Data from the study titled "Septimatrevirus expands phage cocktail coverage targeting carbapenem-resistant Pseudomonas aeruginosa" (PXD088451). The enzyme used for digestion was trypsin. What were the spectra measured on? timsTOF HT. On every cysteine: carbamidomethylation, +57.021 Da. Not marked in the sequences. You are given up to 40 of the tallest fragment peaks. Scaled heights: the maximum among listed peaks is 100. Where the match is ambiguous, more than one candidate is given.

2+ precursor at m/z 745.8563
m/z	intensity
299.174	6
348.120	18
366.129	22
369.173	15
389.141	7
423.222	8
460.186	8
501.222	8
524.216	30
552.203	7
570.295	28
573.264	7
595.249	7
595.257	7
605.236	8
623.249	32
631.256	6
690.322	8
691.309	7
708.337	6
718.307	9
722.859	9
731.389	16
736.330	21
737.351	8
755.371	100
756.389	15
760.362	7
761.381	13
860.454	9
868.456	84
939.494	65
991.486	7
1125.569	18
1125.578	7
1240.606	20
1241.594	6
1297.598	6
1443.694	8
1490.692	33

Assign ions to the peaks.
* 423.222 = y3 +FEK
* 570.295 = y4 +F
* 755.371 = y6 +GQ
* 868.456 = y7 +L
* 939.494 = y8 +A
* 1125.569 = y9 +W
* 1240.606 = y10 +D
* 366.129 = b3 +YSD
* 552.203 = b4 +W
* 623.249 = b5 +A
* 736.330 = b6 +L
* 348.120 = b3-H2O
* 605.236 = b5-H2O
* 718.307 = b6-H2O
* 524.216 = a4
* 595.249 = a5
* 708.337 = a6
* 737.351 = precursor-NH3²⁺
* 1490.692 = precursor
* 299.174 = internal-LGQ

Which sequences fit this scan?
* YSDWALGQFFEK (99%)

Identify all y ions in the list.
y3, y4, y6, y7, y8, y9 and y10.

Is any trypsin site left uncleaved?
There are none.

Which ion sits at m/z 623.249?
The peak at m/z 623.249 is b5: the first 5 residues (YSDWA), charge 1+.

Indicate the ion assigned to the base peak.
The ion at m/z 755.371 is y6, corresponding to the last 6 residues (GQFFEK), charge 1+.